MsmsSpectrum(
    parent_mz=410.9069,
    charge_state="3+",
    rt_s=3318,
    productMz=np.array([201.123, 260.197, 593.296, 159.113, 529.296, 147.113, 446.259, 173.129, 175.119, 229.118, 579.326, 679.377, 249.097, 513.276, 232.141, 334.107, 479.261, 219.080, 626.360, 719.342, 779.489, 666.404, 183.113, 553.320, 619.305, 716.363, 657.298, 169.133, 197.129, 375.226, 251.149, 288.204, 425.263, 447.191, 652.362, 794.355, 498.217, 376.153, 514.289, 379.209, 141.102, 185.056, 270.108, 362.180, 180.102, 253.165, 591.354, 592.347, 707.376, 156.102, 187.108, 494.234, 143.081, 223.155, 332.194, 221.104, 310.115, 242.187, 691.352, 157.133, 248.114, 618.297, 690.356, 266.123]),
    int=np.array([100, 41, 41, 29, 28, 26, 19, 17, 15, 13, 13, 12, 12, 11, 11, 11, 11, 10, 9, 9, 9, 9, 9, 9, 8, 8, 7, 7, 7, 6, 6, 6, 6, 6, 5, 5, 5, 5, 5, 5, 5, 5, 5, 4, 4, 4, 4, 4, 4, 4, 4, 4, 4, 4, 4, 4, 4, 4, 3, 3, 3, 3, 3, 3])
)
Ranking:
1) SVQHLIQHLR | 90%
Elemental formula: C54H91N19O14
Calculated monoisotopic mass: 1229.6993 Da
Intensity explained: 14%
Taxon: Rattus norvegicus
Measured neutral mass: 1229.699 Da
Fragment annotation: y1 at 175.119, y2 at 288.204, y3 at 425.263, y4 at 553.320, y5 at 666.404, y6 at 779.489, b2 at 187.108, y8-NH3 2+ at 514.289, a2 at 159.113

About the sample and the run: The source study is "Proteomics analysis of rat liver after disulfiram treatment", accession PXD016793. Source organism: Rattus norvegicus. Sample conditions: strain: Sprague-Dawley; material: liver; treatment: none (standard diet alone); dose: 0 mg/kg body weight; medium: standard diet; time: 12 weeks. The digesting enzyme was trypsin. Instrument: Q Exactive, HCD.